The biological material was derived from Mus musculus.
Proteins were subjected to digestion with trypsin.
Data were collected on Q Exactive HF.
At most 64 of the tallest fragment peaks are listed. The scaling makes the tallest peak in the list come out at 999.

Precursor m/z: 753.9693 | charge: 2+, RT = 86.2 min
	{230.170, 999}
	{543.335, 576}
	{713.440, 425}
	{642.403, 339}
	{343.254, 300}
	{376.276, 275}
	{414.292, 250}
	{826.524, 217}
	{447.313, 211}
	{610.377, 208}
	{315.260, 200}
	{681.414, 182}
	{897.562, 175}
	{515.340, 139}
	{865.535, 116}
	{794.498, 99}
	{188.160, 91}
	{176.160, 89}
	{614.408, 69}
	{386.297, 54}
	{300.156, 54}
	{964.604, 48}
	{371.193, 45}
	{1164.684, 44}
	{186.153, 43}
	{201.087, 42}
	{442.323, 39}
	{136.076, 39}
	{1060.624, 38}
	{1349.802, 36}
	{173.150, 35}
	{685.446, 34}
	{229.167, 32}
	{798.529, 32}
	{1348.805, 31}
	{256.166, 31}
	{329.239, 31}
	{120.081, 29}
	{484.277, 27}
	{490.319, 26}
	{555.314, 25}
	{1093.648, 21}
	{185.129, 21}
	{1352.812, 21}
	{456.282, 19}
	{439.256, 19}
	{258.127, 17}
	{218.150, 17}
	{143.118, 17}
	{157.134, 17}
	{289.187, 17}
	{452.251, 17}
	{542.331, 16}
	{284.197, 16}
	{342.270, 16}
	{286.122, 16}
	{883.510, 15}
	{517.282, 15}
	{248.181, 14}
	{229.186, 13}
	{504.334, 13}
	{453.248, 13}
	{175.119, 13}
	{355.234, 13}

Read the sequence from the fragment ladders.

With m/z 753.9693 and charge 2+, the precursor has a neutral mass of 1505.924 Da.

Start at 19.018 (water plus a proton) and follow the y series from the C-terminus:
y1 376.276: +357.258 = K(+229.16)
y2 447.313: +71.037 = A
y3 610.377: +163.064 = Y
y4 681.414: +71.037 = A
y5 794.498: +113.084 = L/I
y6 865.535: +71.037 = A
y7 964.604: +99.069 = V
y8 1093.648: +129.044 = E
y9 1164.684: +71.036 = A
From: last y ion; to: whole peptide (MH+); difference: 342.25 = L/I with the terminal +229.16

b fragments, read from the N-terminus, starting with one proton (1.007):
b1 343.254: +342.247 = L/I with the terminal +229.16
b2 414.292: +71.038 = A
b3 543.335: +129.043 = E
b4 642.403: +99.068 = V
b5 713.440: +71.037 = A
b6 826.524: +113.084 = L/I
b7 897.562: +71.038 = A
b8 1060.624: +163.062 = Y
From the end of the b ladder to the whole peptide (MH+, less water): 428.30 = a gap that may be A + K(+229.16) (this step gives no order)

This spectrum was matched to [TMT6plex]-LAEVALAYAK[TMT6plex], which has a computed mass of 1505.922 Da. Telling L from I takes more than these masses.

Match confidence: firm, 99%
What each peak is: imm(Y) at 136.076 | int AL-CO at 157.134 | int AL at 185.129 | int AE at 201.087 | tag ion at 230.170 | int ALA at 256.166 | int VAL at 284.197 | int AEV at 300.156 | a(1) at 315.260 | b(1) at 343.254 | int VALA at 355.234 | int AEVA at 371.193 | y(1) at 376.276 | a(2) at 386.297 | b(2) at 414.292 | y(2) at 447.313 | a(3) at 515.340 | b(3) at 543.335 | y(3) at 610.377 | a(4) at 614.408 | b(4) at 642.403 | y(4) at 681.414 | a(5) at 685.446 | b(5) at 713.440 | y(5) at 794.498 | a(6) at 798.529 | b(6) at 826.524 | y(6) at 865.535 | b(7) at 897.562 | y(7) at 964.604 | b(8) at 1060.624 | y(8) at 1093.648 | y(9) at 1164.684